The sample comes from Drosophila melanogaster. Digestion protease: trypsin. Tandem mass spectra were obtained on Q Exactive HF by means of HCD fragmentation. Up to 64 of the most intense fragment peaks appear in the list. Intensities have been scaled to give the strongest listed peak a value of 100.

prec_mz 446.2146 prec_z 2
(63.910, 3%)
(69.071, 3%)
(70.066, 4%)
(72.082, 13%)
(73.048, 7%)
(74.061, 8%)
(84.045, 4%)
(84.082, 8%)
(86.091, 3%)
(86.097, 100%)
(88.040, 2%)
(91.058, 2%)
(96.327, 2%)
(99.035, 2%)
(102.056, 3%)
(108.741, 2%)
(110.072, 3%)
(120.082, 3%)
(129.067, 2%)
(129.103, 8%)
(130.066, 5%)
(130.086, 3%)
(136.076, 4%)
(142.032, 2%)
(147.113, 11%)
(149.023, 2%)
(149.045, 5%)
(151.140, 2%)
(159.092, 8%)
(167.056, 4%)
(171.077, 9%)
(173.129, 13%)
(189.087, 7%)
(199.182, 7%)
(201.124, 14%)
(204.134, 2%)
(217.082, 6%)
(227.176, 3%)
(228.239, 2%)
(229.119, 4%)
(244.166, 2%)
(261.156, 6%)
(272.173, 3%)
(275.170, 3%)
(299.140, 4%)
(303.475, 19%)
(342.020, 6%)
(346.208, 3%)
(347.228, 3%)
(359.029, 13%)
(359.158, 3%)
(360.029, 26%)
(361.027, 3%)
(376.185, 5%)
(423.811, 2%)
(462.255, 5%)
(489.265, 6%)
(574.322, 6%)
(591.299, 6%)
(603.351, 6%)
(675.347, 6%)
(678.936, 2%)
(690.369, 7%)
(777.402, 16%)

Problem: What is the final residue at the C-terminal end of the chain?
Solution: Lysine, written K.

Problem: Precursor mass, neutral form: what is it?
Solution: Neutral mass: 890.415 Da; formula: (m/z − 1.00728) × 2.

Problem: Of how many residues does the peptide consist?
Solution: 7 residues.

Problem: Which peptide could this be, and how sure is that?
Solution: TDWLDNK (99%)

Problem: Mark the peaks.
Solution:
  74.06 a1+
  84.08 imm(K-NH3)
  86.10 imm(L/I)
  88.04 imm(D)
  129.10 y1-H2O+
  130.09 y1-NH3+
  147.11 y1+
  159.09 imm(W)
  189.09 a2+
  217.08 b2+
  261.16 y2+
  359.16 y3-NH3+
  376.19 y3+
  489.27 y4+
  675.35 y5+
Probably co-isolated: ISVEDSLK, 2+, precursor 445.74. Ions: b2+ 201.12, y3+ 347.23, y4+ 462.26, y5+ 591.30, y6+ 690.37, y7+ 777.40